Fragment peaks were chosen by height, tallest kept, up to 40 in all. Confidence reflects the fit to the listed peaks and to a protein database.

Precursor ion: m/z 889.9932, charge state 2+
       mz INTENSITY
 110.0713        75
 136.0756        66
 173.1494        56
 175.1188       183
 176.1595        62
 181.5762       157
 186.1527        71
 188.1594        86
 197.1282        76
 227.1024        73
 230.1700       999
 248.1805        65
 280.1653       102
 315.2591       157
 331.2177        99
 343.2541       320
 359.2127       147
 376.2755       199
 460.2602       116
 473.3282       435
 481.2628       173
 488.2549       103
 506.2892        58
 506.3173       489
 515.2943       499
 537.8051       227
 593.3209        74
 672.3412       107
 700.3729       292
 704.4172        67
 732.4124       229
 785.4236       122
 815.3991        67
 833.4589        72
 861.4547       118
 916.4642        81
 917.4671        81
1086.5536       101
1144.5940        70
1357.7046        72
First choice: [TMT6plex]-EEMTLM[Oxidation]LNVPK[TMT6plex]
Posterior probability: 30%
Not ruled out: [TMT6plex]-EEM[Oxidation]TLMLNVPK[TMT6plex] - 25%
Localization is not certain.
Matched peaks (top candidate):
230.1700  cleaved tag
331.2177  a1
359.2127  b1
376.2755  y1
460.2602  a2
473.3282  y2
488.2549  b2
916.4642  b6-CH4SO
917.4671  b6-CH4SO isotope

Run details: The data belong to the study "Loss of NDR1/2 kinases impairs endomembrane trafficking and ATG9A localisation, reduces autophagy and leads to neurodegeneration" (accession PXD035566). In terms of species, the sample is from Mus musculus. Digestion enzyme: trypsin. The instrument was Orbitrap Eclipse, and the fragmentation method was HCD.